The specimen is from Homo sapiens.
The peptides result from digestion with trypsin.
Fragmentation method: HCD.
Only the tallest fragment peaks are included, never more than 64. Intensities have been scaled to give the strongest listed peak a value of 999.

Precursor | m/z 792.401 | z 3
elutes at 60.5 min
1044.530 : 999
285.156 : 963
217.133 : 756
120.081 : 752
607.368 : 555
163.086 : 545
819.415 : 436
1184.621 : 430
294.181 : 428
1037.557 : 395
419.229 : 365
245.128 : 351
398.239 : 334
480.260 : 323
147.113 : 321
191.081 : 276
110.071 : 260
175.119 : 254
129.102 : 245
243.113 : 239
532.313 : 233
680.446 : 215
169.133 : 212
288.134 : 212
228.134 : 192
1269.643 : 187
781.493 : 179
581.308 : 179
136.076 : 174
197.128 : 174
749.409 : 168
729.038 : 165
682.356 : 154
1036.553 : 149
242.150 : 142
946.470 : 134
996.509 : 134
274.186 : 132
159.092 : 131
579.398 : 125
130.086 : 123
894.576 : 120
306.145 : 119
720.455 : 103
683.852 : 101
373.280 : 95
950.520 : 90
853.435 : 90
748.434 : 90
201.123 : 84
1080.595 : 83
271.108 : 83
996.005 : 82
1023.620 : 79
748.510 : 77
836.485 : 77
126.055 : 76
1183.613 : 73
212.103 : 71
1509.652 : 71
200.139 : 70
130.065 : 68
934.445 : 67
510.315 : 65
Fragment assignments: 110.071 imm(H), 120.081 imm(F), 129.102 y1-18, 130.086 y1-17, 136.076 imm(Y), 147.113 y1, 159.092 imm(W), 163.086 a1, 191.081 b1, 288.134 b2, 294.181 y2, 480.260 y3, 579.398 internal PVLLR, 581.308 y4, 682.356 y5, 729.038 y18^3, 819.415 y6, 934.445 y7, 946.470 y15^2, 996.005 y16^2, 996.509 y16^2 M+1, 1044.530 y17^2, 1509.652 y12
First choice: [Carbamyl]-FPPVLLRPGEEYDHTTWFK, probability 99%
PTMs: carbamylation on the N-terminus
Intensity explained: 43%
Protein match: Galactose mutarotase (GALM, Q96C23)
Organism: Homo sapiens
Residues whose order the peaks leave open: L5-R7, P8-Y12